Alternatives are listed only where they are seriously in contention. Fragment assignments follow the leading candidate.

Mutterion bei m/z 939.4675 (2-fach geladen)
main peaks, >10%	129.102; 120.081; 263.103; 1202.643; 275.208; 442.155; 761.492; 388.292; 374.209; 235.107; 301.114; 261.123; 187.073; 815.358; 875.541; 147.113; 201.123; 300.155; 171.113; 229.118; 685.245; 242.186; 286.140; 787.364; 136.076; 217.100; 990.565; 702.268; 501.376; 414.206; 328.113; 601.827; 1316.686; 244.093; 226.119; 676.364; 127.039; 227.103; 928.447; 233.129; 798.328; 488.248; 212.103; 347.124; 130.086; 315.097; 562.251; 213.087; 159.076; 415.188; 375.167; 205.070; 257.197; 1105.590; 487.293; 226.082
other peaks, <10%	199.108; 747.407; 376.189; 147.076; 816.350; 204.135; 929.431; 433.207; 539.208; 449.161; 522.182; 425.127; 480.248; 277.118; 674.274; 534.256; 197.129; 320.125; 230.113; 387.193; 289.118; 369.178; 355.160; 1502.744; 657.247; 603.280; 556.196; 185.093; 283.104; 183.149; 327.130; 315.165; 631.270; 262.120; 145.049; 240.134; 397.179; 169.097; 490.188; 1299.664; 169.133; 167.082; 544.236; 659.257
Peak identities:
- 120.081: imm. F
- 129.102: y1-H2O
- 130.086: y1-NH3
- 136.076: imm. Y
- 147.113: y1
- 235.107: a2
- 257.197: y2-H2O
- 263.103: b2
- 275.208: y2
- 283.104: internal GEN-H2O
- 286.140: internal DLG
- 300.155: internal LGE
- 301.114: internal GEN
- 327.130: internal NPD
- 328.113: internal PDD
- 374.209: internal PYI
- 375.167: internal NPY
- 376.189: b3
- 388.292: y3
- 433.207: b4
- 442.155: internal NPDD
- 487.293: internal PYII
- 488.248: internal NPYI
- 501.376: y4
- 534.256: a5
- 539.208: internal PDDNP
- 544.236: b5-H2O
- 562.251: b5
- 601.827: y10++
- 761.492: y6
- 875.541: y7
- 990.565: y8
- 1105.590: y9
- 1202.643: y10
- 1299.664: y11-NH3
- 1316.686: y11
- 1502.744: y13
Best match: FDLGENPDDNPYIIKK
Certainty: almost certain, 99%
Modified residues: none
Molecular formula: C85H128N20O28
Calculated monoisotopic mass: 1876.9207 Da
Cleavages seen: 13 of 15
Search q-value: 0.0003
Neutral mass: 1876.920 Da
Residues whose order the peaks leave open: F1-D2, P11-Y12

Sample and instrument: Sample details: organism: Alternaria alternata; material: resting conidia. Proteins were digested with trypsin. Instrument used: Q Exactive.